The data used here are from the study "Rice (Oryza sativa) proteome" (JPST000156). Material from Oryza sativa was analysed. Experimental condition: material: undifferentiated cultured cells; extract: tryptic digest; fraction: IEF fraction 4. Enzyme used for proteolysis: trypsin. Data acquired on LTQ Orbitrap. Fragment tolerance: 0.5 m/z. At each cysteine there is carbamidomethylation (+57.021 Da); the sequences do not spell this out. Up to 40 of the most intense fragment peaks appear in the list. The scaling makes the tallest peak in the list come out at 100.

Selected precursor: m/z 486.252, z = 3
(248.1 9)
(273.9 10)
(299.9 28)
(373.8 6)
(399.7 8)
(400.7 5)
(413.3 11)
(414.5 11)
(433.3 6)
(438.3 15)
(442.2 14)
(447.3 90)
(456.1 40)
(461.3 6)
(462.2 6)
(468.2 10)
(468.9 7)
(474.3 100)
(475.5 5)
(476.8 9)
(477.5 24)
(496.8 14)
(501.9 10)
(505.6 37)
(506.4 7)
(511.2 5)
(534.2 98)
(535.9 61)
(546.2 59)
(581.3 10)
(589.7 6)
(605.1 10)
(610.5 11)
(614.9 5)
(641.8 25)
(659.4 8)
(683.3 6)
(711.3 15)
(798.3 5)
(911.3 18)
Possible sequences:
1. SSTAHAGVSLVGENK - strong, 90%
Modified residues: none | Elemental formula: C60H101N19O23 | Intensity explained: 54% | Bonds covered: 6 of 14 | From protein: Adenylyl-sulfate kinase (Os07g0573100, Q0D595) | Location: 120-134 | Neutral mass: 1455.734 Da | Order taken from the database: T3-V8, E13-K15
Fragment matches:
(248.1 9) "a3"
(273.9 10) "y5 2+"
(299.9 28) "n/a"
(373.8 6) "y7 2+"
(399.7 8) "b9 2+"
(400.7 5) "n/a"
(413.3 11) "n/a"
(414.5 11) "n/a"
(433.3 6) "n/a"
(438.3 15) "n/a"
(442.2 14) "n/a"
(447.3 90) "y4"
(456.1 40) "b10 2+"
(461.3 6) "n/a"
(462.2 6) "n/a"
(468.2 10) "n/a"
(468.9 7) "n/a"
(474.3 100) "n/a"
(475.5 5) "n/a"
(476.8 9) "n/a"
(477.5 24) "n/a"
(496.8 14) "b11-H2O 2+"
(501.9 10) "n/a"
(505.6 37) "b11 2+"
(506.4 7) "n/a"
(511.2 5) "n/a"
(534.2 98) "b12 2+"
(535.9 61) "n/a"
(546.2 59) "y5"
(581.3 10) "n/a"
(589.7 6) "b13-H2O 2+"
(605.1 10) "n/a"
(610.5 11) "n/a"
(614.9 5) "n/a"
(641.8 25) "y13 2+"
(659.4 8) "y6"
(683.3 6) "n/a"
(711.3 15) "b8"
(798.3 5) "b9"
(911.3 18) "b10"